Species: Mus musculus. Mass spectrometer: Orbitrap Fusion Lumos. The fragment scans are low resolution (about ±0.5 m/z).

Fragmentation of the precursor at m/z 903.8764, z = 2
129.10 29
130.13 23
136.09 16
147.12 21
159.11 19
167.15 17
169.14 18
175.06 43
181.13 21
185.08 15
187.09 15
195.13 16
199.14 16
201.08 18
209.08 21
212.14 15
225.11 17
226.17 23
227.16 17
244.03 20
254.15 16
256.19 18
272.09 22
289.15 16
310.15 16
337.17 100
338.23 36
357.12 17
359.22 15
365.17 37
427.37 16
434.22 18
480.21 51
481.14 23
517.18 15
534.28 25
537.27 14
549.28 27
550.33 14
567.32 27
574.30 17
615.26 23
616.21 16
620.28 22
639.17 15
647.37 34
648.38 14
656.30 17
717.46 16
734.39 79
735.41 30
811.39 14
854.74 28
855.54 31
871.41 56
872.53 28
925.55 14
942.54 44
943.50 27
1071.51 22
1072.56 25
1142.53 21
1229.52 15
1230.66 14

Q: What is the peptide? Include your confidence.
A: {"(-17.03)-QLS(+79.97)ADSAEAHSLNMNR": "95%"}

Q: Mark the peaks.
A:
| m/z | ion |
|---|---|
| 175.06 | y1 +R |
| 289.15 | y2 +N |
| 534.28 | y4 +NM |
| 647.37 | y5 +L |
| 734.39 | y6 +S |
| 871.41 | y7 +H |
| 942.54 | y8 +A |
| 1071.51 | y9 +E |
| 1142.53 | y10 +A |
| 1229.52 | y11 +S |
| 225.11 | b2 +(-17.03)-QL |
| 365.17 | b4-H3PO4 |
| 480.21 | b5-H3PO4 |
| 567.32 | b6-H3PO4 |
| 648.38 | y5 iso1 |
| 735.41 | y6 iso1 |
| 872.53 | y7 iso1 |
| 943.50 | y8 iso1 |
| 1230.66 | y11 iso1 |

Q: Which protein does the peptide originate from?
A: Serine/threonine-protein kinase SIK3 (Sik3, Q6P4S6), residues 912 to 927.

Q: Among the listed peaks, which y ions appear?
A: y1, y2, y4, y5, y6, y7, y8, y9, y10 and y11.